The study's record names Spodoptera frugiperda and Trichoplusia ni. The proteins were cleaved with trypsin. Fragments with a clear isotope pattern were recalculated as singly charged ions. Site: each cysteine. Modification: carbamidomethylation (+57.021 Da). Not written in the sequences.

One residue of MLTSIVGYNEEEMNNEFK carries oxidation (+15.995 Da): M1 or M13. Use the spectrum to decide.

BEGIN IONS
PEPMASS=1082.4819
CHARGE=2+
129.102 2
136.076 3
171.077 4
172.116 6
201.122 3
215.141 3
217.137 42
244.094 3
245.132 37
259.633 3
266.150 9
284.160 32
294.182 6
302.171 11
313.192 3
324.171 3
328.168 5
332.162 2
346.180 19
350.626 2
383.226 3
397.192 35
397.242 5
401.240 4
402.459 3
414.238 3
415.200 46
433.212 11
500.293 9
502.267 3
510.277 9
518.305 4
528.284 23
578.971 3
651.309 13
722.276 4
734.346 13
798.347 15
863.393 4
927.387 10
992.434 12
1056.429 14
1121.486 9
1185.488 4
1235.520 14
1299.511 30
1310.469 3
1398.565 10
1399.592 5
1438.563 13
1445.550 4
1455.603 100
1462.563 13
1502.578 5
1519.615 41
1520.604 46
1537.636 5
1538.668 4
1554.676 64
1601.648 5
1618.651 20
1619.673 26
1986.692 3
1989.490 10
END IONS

Localized to M13: MLTSIVGYNEEEM(+15.99)NNEFK. Take b(2) at 245.132, y(10) at 1299.511 and y(12) at 1519.615: this evidence fits M13 and not M1.

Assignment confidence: confident, 99%
Fragment ions: 129.102: y(1)-H2O, 136.076: Y immonium, 201.122: internal SI, 215.141: internal LT, 217.137: a(2), 244.094: internal NE, 245.132: b(2), 284.160: internal LTS-H2O, 294.182: y(2), 302.171: internal LTS, 328.168: b(3)-H2O, 346.180: b(3), 401.240: internal TSIV, 415.200: b(4)-H2O, 433.212: b(4), 528.284: b(5)-H2O, 651.309: y(5), 734.346: y(6)-CH4SO, 798.347: y(6), 863.393: y(7)-CH4SO, 927.387: y(7), 992.434: y(8)-CH4SO, 1056.429: y(8), 1235.520: y(10)-CH4SO, 1299.511: y(10), 1445.550: y(11)-NH3, 1455.603: y(12)-CH4SO, 1502.578: y(12)-NH3, 1519.615: y(12), 1554.676: y(13)-CH4SO, 1601.648: y(13)-NH3